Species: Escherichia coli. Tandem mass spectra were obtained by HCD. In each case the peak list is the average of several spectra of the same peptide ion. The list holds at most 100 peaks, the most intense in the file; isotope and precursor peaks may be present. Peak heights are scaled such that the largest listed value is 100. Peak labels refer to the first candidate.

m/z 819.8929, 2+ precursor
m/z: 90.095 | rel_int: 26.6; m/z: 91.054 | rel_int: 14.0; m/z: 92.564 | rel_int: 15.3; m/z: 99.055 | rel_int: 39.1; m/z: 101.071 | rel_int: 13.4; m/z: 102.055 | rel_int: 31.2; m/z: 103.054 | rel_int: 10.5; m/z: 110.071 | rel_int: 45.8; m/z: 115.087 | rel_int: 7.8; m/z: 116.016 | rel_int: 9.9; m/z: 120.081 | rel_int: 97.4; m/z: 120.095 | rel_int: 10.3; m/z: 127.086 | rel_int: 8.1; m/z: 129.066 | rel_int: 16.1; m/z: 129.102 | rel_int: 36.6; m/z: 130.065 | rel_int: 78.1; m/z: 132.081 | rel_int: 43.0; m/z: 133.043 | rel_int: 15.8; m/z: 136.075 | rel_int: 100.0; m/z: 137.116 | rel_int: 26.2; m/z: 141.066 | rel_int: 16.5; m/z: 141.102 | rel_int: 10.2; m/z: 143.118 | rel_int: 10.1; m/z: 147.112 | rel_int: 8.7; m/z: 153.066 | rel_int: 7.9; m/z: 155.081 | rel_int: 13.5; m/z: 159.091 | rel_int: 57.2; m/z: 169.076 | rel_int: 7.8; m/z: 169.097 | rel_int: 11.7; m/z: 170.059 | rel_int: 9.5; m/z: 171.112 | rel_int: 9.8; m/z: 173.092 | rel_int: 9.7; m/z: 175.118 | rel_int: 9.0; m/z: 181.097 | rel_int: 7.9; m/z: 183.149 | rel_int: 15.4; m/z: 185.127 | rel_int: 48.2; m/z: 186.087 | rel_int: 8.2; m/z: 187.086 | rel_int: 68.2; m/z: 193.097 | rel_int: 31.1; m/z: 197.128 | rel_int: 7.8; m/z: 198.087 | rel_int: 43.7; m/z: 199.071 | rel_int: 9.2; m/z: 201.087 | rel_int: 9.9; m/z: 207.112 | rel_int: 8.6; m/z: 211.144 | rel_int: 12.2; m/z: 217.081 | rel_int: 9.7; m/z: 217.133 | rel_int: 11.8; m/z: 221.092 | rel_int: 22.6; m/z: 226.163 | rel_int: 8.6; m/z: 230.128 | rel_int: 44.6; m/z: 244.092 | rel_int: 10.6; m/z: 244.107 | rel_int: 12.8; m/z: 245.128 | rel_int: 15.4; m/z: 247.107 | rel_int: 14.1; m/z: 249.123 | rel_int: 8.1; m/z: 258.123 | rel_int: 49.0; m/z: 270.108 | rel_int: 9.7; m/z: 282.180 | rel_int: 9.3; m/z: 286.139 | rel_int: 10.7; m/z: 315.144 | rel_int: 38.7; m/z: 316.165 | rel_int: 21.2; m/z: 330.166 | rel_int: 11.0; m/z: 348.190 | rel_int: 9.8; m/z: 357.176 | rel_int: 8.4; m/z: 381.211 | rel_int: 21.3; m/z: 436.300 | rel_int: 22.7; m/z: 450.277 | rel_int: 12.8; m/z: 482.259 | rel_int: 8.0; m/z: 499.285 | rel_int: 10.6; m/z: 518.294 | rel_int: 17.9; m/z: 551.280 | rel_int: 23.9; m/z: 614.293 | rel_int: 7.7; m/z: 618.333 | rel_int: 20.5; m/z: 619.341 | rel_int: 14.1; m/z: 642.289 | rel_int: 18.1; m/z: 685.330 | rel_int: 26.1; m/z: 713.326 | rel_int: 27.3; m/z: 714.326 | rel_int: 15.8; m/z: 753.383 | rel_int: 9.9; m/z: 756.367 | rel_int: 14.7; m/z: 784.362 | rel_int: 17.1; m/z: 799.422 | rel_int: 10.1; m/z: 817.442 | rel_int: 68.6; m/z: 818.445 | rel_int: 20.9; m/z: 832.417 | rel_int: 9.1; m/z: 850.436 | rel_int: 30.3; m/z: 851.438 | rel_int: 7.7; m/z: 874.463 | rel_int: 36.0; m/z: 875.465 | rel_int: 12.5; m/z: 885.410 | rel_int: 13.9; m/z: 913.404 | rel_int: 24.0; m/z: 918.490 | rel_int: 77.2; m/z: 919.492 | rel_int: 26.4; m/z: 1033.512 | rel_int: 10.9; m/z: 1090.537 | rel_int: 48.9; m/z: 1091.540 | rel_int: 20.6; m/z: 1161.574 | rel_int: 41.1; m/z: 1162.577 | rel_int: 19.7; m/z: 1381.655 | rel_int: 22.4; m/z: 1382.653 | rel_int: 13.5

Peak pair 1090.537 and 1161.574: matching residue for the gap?
Taking the difference yields 71.037, in agreement with alanine (A), residue mass 71.037.

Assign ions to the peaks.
{"136.075": "imm(Y)", "918.490": "y8+", "817.442": "y7+", "159.091": "imm(W)", "258.123": "b2+", "1090.537": "y10+", "185.127": "y1+", "230.128": "a2+", "1161.574": "y11+", "315.144": "b3+", "919.492": "y8+ isotope", "1381.655": "y13+", "818.445": "y7+ isotope", "1091.540": "y10+ isotope", "1162.577": "y11+ isotope", "518.294": "y4+", "1382.653": "y13+ isotope", "1033.512": "y9+", "244.092": "int AGD", "348.190": "y2+", "357.176": "int PTTG"}

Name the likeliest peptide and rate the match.
1) AWGYAGDTPTTGIYR[Label:13C(6)15N(4)]	high, 99%

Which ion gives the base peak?
The ion observed at m/z 136.075 is imm(Y). It represents the immonium ion of tyrosine.

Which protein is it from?
Isoaspartyl peptidase (iaaA, P37595), residues 298 to 312.

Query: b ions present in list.
b2 and b3.